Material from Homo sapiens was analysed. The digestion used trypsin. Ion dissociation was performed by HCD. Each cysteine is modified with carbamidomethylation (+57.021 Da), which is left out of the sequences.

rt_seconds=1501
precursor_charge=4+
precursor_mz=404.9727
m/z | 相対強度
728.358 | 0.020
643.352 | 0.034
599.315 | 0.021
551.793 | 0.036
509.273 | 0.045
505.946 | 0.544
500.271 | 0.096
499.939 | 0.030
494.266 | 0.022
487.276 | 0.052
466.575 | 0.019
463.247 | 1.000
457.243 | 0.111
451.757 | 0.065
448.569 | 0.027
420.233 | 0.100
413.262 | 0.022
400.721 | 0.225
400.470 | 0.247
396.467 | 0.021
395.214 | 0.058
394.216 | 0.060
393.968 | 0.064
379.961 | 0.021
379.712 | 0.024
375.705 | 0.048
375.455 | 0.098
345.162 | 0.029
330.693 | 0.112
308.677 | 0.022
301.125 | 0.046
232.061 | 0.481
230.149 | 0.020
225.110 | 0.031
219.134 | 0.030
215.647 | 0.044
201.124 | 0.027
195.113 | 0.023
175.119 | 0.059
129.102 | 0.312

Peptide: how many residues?
13 residues.

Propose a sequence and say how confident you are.
TKEREALETERVR (prob. 0.99)

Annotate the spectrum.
{"y11(3+)": 463.25, "y12(3+)": 505.95, "parent-H2O(4+)": 400.47, "parent-NH3(4+)": 400.72, "y5(2+)": 330.69, "y10(3+)": 420.23, "y7(2+)": 451.76, "y1": 175.12, "y6(2+)": 395.21, "y8(2+)": 487.28, "y3(2+)": 215.65, "y9(2+)": 551.79, "y5-NH3": 643.35, "b11(3+)": 448.57, "y12(4+)": 379.71, "y3-NH3": 413.26, "y12(4+) isotope": 379.96, "b2": 230.15}